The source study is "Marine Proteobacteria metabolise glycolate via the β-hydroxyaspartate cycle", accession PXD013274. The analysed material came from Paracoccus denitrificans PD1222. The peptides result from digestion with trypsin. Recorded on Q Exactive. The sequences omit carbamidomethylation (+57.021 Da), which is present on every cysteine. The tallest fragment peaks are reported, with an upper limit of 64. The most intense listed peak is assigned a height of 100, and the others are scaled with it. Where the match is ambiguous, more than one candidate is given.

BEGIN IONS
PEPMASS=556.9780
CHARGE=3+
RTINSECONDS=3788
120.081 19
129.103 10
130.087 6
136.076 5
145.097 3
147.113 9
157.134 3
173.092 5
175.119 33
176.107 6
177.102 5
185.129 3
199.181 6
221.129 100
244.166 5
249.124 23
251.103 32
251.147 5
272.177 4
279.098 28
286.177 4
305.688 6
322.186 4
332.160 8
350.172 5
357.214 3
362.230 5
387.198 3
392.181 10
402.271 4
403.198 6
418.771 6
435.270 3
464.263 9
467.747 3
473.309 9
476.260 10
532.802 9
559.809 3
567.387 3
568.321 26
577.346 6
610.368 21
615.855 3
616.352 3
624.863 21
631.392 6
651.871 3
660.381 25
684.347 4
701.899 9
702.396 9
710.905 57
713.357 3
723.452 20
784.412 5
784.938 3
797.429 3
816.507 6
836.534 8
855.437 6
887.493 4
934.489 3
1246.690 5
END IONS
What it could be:
1) TFTAIALHLTGRPDR (0.99)
Modified residues: none; Calculated mass: 1667.9107 Da; Intensity explained: 61%; Bond coverage: 8 of 14; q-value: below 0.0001; From protein: Probable septum site-determining protein MinC (minC, A1BB80); Protein positions: 23-37; Order taken from the database: T1-F2, H8-R12, P13-D14
Ions assigned:
221.129  a(2)
710.905  y(13)^2
175.119  y(1)
568.321  y(10)^2
660.381  y(12)^2
249.124  b(2)
624.863  y(11)^2
120.081  Imm-F
476.260  y(8)^2
702.396  y(13)-17^2
532.802  y(9)^2
701.899  y(13)-18^2
332.160  b(3)-18
403.198  b(4)-18
350.172  b(3)
173.092  int TA
684.347  y(6)-17
322.186  int ALH
286.177  int TAI
145.097  int TA-28
387.198  y(3)
559.809  y(10)-17^2
157.134  int AI-28
467.747  y(8)-17^2
357.214  int TAIA
797.429  y(7)-17
435.270  int IALH
185.129  int AI
651.871  y(12)-17^2
616.352  y(11)-17^2
934.489  y(8)-17
615.855  y(11)-18^2